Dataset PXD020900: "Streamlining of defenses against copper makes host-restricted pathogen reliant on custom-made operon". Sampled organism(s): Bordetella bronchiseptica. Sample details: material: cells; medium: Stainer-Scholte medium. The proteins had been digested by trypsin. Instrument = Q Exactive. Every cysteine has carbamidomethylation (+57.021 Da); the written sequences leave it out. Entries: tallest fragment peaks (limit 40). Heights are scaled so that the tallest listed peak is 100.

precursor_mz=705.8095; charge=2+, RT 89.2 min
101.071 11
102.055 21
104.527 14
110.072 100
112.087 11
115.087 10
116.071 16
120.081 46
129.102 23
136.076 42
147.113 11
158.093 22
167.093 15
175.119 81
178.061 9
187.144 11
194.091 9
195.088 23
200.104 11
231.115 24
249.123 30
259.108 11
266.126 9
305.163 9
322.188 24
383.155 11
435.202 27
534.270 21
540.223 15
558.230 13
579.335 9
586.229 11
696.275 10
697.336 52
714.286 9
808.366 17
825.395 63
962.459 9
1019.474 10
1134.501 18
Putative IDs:
* EFDGHQYVMER 99%
Modified residues: none | Chemical formula: C61H87N17O20S | Precursor mass error: +0.7 ppm | Explained intensity: 80% | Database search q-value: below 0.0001 | Protein match: 3-oxoacid CoA-transferase, A subunit (L490_3491, A0ABR4RJ28) | Residues: 136-146 | Organism: Bordetella bronchiseptica | Precursor neutral mass: 1409.604 Da
Peak annotations: 101.07 = imm Q, 102.06 = a1, 110.07 = imm H, 112.09 = imm R-17, 120.08 = imm F, 136.08 = imm Y, 158.09 = y1-17, 167.09 = internal-GH-28, 175.12 = y1, 195.09 = internal-GH, 231.12 = internal-VM, 249.12 = a2, 259.11 = b2-18, 266.13 = internal-HQ, 435.20 = y3, 534.27 = y4, 558.23 = a5, 586.23 = b5, 696.28 = b6-18, 697.34 = y5, 714.29 = b6, 808.37 = y6-17, 825.40 = y6, 962.46 = y7, 1019.47 = y8, 1134.50 = y9